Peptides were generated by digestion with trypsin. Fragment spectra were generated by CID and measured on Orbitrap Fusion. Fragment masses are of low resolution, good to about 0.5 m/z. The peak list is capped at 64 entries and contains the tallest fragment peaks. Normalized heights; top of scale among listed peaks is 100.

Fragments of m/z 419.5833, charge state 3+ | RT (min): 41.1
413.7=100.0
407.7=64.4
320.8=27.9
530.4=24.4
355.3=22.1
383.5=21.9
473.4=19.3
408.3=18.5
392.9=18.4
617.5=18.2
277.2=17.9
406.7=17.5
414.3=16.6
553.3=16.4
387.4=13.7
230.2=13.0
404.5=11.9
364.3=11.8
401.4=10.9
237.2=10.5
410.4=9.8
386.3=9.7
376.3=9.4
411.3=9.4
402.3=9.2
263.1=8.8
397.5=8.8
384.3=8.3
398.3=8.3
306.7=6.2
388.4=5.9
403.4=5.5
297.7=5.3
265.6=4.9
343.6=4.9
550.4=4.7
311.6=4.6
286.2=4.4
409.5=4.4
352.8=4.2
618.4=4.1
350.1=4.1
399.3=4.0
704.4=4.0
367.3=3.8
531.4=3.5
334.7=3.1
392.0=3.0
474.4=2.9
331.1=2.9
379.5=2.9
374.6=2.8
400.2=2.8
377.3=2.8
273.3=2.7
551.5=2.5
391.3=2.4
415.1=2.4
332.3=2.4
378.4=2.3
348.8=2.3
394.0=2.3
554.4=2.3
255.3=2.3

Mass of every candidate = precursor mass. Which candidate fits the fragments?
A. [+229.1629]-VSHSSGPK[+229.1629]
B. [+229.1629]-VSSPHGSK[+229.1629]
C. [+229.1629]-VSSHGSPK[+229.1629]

[+229.1629]-VSHSSGPK[+229.1629], option A.

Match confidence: high
Fragment assignments:
m/z 413.7: precursor-H2O³⁺
m/z 320.8: b4²⁺
m/z 530.4: y3
m/z 355.3: b5-H2O²⁺
m/z 473.4: y2
m/z 392.9: b6²⁺
m/z 617.5: y4
m/z 277.2: b3²⁺
m/z 553.3: b3
m/z 364.3: b5²⁺
m/z 237.2: y2²⁺
m/z 376.3: y1
m/z 352.8: y5²⁺
m/z 618.4: y4 iso1
m/z 531.4: y3 iso1
m/z 474.4: y2 iso1
m/z 377.3: y1 iso1
m/z 554.4: b3 iso1